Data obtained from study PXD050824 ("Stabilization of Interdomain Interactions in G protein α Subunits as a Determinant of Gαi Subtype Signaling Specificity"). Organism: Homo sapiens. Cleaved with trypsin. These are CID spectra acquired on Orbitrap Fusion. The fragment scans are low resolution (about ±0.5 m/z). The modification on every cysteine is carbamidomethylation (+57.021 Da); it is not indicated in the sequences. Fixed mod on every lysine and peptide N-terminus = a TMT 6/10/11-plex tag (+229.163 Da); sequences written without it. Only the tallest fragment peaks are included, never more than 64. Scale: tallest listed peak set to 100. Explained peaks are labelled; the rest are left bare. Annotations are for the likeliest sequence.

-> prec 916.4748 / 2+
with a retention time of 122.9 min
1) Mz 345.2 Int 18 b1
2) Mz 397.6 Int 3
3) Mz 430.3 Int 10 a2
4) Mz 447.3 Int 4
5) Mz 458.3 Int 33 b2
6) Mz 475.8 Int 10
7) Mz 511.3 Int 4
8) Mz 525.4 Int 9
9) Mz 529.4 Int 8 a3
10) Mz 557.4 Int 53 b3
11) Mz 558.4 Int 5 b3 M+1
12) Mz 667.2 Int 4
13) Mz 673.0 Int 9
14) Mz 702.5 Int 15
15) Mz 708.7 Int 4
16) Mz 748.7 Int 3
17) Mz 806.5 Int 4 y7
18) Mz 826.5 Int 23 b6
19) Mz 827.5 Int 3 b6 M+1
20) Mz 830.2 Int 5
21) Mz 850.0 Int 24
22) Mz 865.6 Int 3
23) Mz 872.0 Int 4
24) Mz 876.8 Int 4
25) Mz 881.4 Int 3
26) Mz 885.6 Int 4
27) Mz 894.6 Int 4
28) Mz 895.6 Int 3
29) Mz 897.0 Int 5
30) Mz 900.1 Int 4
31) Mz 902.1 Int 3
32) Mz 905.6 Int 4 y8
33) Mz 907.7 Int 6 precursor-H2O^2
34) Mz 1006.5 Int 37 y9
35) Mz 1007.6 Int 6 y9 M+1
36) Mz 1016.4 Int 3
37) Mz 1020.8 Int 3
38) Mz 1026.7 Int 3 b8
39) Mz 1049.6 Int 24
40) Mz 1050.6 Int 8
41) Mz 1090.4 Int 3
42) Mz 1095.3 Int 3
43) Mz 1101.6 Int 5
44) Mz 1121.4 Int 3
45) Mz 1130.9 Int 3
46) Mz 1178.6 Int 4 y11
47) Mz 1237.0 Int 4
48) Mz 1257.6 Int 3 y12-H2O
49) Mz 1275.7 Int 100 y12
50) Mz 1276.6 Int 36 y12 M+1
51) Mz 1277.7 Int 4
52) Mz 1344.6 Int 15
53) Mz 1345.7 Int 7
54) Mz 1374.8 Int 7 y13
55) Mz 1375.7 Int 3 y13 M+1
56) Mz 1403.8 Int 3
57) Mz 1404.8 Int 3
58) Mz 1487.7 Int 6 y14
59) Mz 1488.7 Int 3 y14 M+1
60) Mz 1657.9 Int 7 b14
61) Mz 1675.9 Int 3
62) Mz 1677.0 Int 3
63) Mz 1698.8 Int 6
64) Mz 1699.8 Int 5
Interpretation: DLVPGDTVCLSVGDR (almost certain)
Modifications: only the fixed ones
Elemental formula: C74[13C]4H131N20[15N]O27S
Backbone bonds with an ion: 8 of 14
From protein: Calcium-transporting ATPase type 2C member 1 (ATP2C1, P98194)
Location: 154-168
Species: Homo sapiens
Stretches of unproven order: G5-D6, C9-D14